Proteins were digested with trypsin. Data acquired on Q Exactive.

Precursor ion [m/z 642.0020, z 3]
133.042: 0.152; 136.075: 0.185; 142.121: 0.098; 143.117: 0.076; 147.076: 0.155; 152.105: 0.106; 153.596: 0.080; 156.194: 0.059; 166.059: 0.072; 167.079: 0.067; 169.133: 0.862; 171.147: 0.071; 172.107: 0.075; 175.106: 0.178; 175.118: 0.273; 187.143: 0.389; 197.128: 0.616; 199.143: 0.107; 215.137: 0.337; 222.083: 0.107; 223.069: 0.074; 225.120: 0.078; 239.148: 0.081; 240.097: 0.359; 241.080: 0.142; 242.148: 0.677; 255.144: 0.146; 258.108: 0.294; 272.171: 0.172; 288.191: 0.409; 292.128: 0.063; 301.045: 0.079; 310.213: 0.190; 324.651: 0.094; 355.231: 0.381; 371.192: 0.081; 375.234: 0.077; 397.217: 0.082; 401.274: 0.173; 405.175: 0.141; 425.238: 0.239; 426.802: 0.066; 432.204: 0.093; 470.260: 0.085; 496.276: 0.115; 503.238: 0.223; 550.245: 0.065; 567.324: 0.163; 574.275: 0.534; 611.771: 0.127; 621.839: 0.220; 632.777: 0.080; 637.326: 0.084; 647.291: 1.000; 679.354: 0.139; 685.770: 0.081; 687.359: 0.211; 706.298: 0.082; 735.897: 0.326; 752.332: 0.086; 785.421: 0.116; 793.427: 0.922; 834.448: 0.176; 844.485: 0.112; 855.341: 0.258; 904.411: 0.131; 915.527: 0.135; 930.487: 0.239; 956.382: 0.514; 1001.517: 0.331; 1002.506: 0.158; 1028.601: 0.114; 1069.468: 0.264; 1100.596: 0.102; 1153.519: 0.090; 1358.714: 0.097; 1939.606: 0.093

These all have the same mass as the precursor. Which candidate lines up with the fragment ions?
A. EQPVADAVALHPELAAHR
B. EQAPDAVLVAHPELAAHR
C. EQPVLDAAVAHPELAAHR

C: EQPVLDAAVAHPELAAHR. Matched b and y ion counts: 8 for A, 9 for B and 12 for C.

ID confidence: confident
Interpreted peaks:
mz,ion
175.118,y1
240.097,b2-H2O
241.080,b2-NH3
242.148,int(AAV)
258.108,b2
310.213,int(PVL)
371.192,int(LDAA)
397.217,y7 2+
425.238,int(PVLD)
496.276,int(PVLDA)
567.324,b5
621.839,y12 2+
679.354,b13 2+
735.897,b14 2+
785.421,y15 2+
793.427,y7
930.487,y8
1001.517,y9
1100.596,y10